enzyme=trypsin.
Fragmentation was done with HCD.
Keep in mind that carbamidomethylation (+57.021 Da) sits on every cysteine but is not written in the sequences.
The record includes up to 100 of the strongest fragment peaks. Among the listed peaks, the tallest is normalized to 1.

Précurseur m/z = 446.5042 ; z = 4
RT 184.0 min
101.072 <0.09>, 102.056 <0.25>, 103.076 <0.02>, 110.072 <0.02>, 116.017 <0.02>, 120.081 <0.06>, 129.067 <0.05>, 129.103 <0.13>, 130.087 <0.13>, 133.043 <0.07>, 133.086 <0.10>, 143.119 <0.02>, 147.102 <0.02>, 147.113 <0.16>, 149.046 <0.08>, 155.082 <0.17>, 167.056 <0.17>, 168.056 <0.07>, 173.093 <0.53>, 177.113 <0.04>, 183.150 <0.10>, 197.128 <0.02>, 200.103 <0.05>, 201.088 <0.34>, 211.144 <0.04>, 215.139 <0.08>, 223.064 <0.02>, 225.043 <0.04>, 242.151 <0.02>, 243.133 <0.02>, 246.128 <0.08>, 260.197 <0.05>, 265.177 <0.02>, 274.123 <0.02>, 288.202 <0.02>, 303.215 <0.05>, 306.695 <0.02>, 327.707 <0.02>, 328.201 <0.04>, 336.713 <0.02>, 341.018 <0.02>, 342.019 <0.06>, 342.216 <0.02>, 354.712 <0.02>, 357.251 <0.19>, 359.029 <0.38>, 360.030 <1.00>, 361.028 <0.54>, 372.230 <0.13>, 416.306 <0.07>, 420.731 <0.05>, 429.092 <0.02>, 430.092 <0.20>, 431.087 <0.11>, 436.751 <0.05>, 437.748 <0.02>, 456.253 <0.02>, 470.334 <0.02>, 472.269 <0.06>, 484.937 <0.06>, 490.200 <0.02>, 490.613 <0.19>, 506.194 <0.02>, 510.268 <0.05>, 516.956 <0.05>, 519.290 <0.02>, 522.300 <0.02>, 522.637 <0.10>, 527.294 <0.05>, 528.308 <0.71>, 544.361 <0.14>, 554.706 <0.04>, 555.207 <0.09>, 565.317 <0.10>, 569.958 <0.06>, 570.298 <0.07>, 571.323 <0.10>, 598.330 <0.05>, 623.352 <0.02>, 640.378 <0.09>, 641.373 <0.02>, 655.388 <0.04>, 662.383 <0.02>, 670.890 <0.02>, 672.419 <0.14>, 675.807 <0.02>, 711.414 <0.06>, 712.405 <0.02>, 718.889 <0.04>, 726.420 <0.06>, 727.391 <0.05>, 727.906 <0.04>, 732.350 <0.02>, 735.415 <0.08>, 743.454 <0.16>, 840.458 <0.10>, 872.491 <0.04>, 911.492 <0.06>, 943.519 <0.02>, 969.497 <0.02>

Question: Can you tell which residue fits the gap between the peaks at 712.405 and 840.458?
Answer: For a gap of 128.053, the match is glutamine (Q), with residue mass 128.059.

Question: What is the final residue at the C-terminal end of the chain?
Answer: Lysine, K.

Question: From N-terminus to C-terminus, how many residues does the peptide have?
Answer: The peptide is 15 residues long.

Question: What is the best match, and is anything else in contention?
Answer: AELERLQAEAQQLRK (99%)

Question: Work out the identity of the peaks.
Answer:
147.11	y1 +K
303.22	y2 +R
544.36	y4 +QL
672.42	y5 +Q
336.71	y5^2
743.45	y6 +A
372.23	y6^2
872.49	y7 +E
436.75	y7^2
472.27	y8^2 +A
670.89	y11^2 +RLQ
735.42	y12^2 +E
490.61	y12^3
528.31	y13^3 +L
571.32	y14^3 +E
201.09	b2 +AE
712.41	b6
840.46	b7 +Q
420.73	b7^2
911.49	b8 +A
456.25	b8^2
129.10	y1-H2O
130.09	y1-NH3
655.39	y5-NH3
328.20	y5-NH3^2
726.42	y6-NH3
527.29	y9-H2O^2
662.38	y11-NH3^2
173.09	a2
101.07	Q immonium
102.06	E immonium

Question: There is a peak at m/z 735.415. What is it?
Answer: m/z 735.415 is y12^2: the last 12 residues (ERLQAEAQQLRK), charge 2+.

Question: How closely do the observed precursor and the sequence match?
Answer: The computed m/z is 446.5010; the error is therefore +7.2 ppm.

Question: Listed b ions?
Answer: b2, b6, b7 and b8.